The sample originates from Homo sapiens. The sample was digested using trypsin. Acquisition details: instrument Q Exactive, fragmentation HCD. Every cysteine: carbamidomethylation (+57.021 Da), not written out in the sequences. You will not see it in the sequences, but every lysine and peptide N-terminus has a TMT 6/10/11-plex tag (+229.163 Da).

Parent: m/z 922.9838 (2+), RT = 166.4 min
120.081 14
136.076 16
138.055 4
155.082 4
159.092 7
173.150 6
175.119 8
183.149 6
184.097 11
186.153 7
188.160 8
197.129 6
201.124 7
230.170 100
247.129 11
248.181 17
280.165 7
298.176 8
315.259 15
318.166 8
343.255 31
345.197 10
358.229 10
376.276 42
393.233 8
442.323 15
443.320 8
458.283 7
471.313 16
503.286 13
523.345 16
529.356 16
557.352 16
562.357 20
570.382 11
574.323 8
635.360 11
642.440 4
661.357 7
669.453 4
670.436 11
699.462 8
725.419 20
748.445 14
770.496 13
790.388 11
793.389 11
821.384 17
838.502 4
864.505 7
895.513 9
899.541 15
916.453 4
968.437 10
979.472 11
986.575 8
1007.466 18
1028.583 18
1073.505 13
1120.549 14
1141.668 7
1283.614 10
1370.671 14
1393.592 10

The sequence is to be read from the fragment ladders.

Given a precursor m/z of 922.9838 and a charge of 2+, the neutral mass equals 1843.953 Da.

The y-ion series, read from the C-terminus, with a start of 19.018 (water plus a proton):
y1 376.276: +357.258 = K(+229.16)
y2 562.357: +186.081 = W
y3 725.419: +163.062 = Y
y4 838.502: +113.083 = L/I
Step from the final y ion to the whole peptide (MH+): 1006.46 = an unresolved gap

b ladder as read from the N-terminus, with a proton (1.007) as the base:
b1 343.255: +342.248 = L/I with the terminal +229.16
b2 503.286: +160.031 = C(+57.02)
b3 574.323: +71.037 = A
b4 661.357: +87.034 = S
b5 821.384: +160.027 = C(+57.02)
b6 1007.466: +186.082 = W
b7 1120.549: +113.083 = L/I
b8 1283.614: +163.065 = Y
The gap from the last b ion to the whole peptide (MH+, less water) is 543.34, which corresponds to a gap, perhaps K(+229.16) + W

Spectrum assigned to LCASCWIYWK (calc. 1843.952 Da). These steps cannot tell L from I.

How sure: 99%
Marked peaks: intact tag 230.17, y_1 376.28, b_1 343.26, y_3 725.42, y_2 562.36, b_6 1007.47, b_5 821.38, Y immonium 136.08, a_1 315.26, b_7 1120.55, b_2 503.29, a_6 979.47, a_5 793.39, b_8 1283.61, b_3 574.32, W immonium 159.09, b_4 661.36, y_4 838.50